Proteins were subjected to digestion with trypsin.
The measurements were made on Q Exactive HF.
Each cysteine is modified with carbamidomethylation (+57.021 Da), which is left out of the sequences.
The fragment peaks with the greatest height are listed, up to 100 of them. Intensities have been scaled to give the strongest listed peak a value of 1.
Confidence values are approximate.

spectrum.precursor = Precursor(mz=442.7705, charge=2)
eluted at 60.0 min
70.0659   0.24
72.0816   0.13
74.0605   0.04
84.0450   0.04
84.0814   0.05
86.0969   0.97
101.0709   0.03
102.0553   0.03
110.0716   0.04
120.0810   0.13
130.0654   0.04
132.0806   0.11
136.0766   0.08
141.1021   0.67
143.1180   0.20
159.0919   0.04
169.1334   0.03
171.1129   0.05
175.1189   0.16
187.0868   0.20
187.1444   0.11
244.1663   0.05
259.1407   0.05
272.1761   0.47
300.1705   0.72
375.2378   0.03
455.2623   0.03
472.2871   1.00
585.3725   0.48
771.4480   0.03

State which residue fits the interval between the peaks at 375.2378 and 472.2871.
gap=97.0493; residue=proline (P); residue mass=97.0528

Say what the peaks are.
y(1): 175.1189
y(3): 375.2378
y(4): 472.2871
y(5): 585.3725
y(6): 771.4480
b(2): 300.1705
y(2)-NH3: 259.1407
y(4)-NH3: 455.2623
a(2): 272.1761
P immonium: 70.0659
V immonium: 72.0816
T immonium: 74.0605
L/I immonium: 86.0969
W immonium: 159.0919

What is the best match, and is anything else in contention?
#1 LWIPVTR - 0.99

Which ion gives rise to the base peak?
You are looking at y(4) at m/z 472.2871, which corresponds to the last 4 residues (PVTR), charge 1+.

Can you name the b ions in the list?
b2.